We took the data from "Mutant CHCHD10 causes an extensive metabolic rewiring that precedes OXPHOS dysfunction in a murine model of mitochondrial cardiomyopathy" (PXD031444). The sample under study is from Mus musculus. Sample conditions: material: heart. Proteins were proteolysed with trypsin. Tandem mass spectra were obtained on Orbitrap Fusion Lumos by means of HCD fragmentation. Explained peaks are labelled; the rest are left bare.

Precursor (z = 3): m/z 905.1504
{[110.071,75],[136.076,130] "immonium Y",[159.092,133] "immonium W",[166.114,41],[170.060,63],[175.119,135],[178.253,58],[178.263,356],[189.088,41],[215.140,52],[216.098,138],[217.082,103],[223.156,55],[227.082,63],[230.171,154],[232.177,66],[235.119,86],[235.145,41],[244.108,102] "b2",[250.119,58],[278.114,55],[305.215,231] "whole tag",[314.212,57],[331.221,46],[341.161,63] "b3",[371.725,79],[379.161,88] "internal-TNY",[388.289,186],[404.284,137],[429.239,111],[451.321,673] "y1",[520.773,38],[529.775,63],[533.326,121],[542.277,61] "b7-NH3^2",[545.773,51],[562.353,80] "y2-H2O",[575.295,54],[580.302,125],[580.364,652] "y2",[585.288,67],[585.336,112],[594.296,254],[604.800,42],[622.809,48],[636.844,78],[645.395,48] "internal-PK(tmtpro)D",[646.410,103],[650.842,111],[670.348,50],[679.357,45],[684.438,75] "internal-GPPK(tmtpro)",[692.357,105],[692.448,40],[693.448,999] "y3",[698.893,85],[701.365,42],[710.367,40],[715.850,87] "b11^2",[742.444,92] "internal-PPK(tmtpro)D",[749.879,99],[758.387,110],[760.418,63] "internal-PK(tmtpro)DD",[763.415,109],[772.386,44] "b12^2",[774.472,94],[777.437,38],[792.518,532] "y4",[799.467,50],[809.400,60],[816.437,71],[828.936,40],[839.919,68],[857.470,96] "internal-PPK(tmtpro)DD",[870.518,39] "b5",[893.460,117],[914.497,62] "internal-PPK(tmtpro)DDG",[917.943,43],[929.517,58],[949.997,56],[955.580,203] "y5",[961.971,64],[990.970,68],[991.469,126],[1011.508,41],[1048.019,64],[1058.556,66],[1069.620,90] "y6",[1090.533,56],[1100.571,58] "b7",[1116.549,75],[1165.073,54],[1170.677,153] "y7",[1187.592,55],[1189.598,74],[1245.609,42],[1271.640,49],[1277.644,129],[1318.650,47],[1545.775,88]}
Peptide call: WGPPK(tmtpro)DDGGSEITNYVLEK(tmtpro) (confidence 0.99)
Mods: a TMTpro tag on K5 and a TMTpro tag on K19 | Share of listed intensity explained: 45% | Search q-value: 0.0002 | Protein match: Titin (Ttn, A2ASS6) | Neutral mass: 2712.429 Da